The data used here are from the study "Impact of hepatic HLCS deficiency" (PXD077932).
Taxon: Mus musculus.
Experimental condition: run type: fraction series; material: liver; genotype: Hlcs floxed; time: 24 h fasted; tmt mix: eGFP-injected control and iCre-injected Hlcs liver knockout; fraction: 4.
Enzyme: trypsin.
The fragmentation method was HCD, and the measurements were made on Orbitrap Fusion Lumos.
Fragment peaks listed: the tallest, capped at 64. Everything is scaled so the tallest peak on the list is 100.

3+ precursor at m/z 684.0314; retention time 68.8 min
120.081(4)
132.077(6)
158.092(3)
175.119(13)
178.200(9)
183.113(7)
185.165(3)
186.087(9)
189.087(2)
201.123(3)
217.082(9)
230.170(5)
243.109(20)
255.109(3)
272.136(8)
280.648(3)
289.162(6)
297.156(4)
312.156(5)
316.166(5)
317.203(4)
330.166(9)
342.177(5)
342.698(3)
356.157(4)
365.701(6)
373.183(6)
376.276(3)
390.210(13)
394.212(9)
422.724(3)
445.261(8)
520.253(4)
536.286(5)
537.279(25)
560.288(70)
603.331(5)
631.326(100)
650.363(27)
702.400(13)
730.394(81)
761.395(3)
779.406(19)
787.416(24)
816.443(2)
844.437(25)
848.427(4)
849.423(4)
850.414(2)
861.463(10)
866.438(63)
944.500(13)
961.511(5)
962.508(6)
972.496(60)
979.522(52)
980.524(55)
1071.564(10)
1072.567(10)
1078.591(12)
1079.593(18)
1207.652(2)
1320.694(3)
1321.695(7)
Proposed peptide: (tmt)-SQDAVGGQVLSELFTNR - secure, 99%
Chemical formula: C85[13C]4H145N24[15N]O30
Calculated mass: 2049.0694 Da
Precursor error: +1.5 ppm
Bond coverage: 16 of 16
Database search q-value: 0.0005
Protein: Carboxylesterase 1D (Ces1d, Q8VCT4)
Protein positions: 88-104
Species: Mus musculus
Observed mass: 2049.072 Da
Residues whose order the peaks leave open: none
Explained peaks: y1+ at 175.12, y2+ at 289.16, y3+ at 390.21, y4+ at 537.28, y5+ at 650.36, y6+ at 779.41, y7+ at 866.44, y8+ at 979.52, y9+ at 1078.59, y12+ at 1320.69, b1+ at 317.20, b2+ at 445.26, b3+ at 560.29, b4+ at 631.33, b5+ at 730.39, b6+ at 787.42, b7+ at 844.44, b8+ at 972.50, b9+ at 1071.56, y1-NH3+ at 158.09, y2-NH3+ at 272.14, y3-NH3+ at 373.18, y4-NH3+ at 520.25, y6-H2O+ at 761.40, y7-H2O+ at 848.43, y8-H2O+ at 961.51, a4+ at 603.33, a5+ at 702.40, a7+ at 816.44, a8+ at 944.50, internal LS-H2O at 183.11, internal GQ at 186.09, internal SE-CO at 189.09, internal LS at 201.12, internal SE at 217.08, internal GGQ at 243.11, internal LSE-H2O at 312.16, internal LSE at 330.17, internal VGGQ at 342.18, imm(F) at 120.08, intact tag at 230.17, y7-H2O+ isotope at 849.42, y8+ isotope at 980.52, b9+ isotope at 1072.57